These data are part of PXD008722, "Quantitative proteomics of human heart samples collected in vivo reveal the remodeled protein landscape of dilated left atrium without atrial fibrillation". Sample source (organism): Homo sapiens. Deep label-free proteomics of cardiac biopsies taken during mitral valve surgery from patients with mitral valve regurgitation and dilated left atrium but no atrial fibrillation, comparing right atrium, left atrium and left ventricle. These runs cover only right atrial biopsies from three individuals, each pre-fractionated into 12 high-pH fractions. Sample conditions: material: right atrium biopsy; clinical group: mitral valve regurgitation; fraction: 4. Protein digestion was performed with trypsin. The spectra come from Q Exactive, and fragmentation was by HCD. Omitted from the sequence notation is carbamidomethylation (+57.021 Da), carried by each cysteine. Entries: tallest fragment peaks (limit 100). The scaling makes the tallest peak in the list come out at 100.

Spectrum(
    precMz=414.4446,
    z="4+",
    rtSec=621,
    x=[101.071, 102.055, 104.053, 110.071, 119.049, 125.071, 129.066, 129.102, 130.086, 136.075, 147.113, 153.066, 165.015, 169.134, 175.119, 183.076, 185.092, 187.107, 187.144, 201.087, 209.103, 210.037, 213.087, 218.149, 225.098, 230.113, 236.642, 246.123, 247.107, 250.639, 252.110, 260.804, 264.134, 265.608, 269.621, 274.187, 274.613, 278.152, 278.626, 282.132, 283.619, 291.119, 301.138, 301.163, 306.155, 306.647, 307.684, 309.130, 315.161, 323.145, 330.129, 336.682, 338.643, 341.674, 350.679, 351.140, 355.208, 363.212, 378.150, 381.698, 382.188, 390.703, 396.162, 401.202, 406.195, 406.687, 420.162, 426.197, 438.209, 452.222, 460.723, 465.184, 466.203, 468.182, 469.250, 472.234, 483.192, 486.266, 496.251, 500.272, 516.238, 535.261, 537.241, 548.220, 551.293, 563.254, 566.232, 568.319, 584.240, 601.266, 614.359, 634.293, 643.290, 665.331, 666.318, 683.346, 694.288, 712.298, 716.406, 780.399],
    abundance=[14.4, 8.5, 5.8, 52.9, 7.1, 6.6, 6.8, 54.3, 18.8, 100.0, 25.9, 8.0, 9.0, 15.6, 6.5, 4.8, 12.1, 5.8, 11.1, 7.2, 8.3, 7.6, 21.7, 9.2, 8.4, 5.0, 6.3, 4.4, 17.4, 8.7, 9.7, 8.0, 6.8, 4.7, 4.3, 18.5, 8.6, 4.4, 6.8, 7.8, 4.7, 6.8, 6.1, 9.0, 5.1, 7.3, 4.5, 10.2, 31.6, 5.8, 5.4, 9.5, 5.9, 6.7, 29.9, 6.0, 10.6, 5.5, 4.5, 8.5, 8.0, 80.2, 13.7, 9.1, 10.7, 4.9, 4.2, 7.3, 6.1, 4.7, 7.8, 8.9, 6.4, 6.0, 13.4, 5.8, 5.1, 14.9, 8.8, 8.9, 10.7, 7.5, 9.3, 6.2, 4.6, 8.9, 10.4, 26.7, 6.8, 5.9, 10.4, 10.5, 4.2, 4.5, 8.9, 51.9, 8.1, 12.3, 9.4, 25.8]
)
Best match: GNHSSTQYPDVNHAK, almost certain
Modifications: none; Calculated mass: 1653.7495 Da; Mass error: -0.2 ppm; Protein: Malate dehydrogenase, cytoplasmic (MDH1, P40925); Location: 185-199; Organism: Homo sapiens; Residues the ladder does not order: G1-H3
Peaks accounted for: 101.071 -> imm. Q | 110.071 -> imm. H | 129.102 -> y1-H2O | 130.086 -> y1-NH3 | 136.075 -> imm. Y | 147.113 -> y1 | 185.092 -> int(PD-CO) | 209.103 -> int(HA) | 213.087 -> int(PD) | 218.149 -> y2 | 225.098 -> int(HS) | 230.113 -> int(TQ) | 252.110 -> int(NH) | 260.804 -> y7^3 | 283.619 -> b6-H2O^2 | 291.119 -> b3-H2O | 309.130 -> b3 | 315.161 -> y8^3 | 323.145 -> int(NHA) | 355.208 -> y3 | 378.150 -> b4-H2O | 381.698 -> y7-H2O^2 | 382.188 -> y7-NH3^2 | 390.703 -> y7^2 | 396.162 -> b4 | 426.197 -> int(PDVN) | 452.222 -> y4-NH3 | 465.184 -> b5-H2O | 466.203 -> int(DVNH) | 469.250 -> y4 | 472.234 -> y8^2 | 483.192 -> b5 | 551.293 -> y5-NH3 | 563.254 -> int(PDVNH) | 566.232 -> b6-H2O | 568.319 -> y5 | 584.240 -> b6 | 634.293 -> int(PDVNHA) | 665.331 -> y6-H2O | 666.318 -> y6-NH3 | 683.346 -> y6 | 694.288 -> b7-H2O | 712.298 -> b7 | 780.399 -> y7